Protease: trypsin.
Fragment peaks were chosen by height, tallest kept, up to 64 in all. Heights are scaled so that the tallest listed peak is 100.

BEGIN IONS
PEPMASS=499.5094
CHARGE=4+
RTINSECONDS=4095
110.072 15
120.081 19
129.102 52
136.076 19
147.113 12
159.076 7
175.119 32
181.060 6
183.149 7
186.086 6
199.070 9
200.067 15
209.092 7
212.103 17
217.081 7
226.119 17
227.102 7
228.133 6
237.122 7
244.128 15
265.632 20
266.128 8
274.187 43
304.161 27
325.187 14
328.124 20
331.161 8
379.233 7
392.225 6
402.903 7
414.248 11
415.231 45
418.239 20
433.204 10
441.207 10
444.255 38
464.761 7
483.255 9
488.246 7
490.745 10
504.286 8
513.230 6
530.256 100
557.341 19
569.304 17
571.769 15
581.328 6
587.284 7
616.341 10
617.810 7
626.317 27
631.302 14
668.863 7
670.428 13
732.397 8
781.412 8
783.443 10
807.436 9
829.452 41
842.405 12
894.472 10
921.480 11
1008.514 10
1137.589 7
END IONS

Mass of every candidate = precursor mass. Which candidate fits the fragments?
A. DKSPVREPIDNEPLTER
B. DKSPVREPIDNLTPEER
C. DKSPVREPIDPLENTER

Option B. Ion types: b and y; matched: 7 for A, 10 for B and 6 for C.

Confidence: almost certain, 98%
Interpreted peaks:
175.119  y1
304.161  y2
433.204  y3
530.256  y4
265.632  y4 2+
631.302  y5
244.128  b2
331.161  b3
1137.589  b10
626.317  b11 2+
513.230  y4-NH3
226.119  b2-H2O
227.102  b2-NH3
617.810  b11-NH3 2+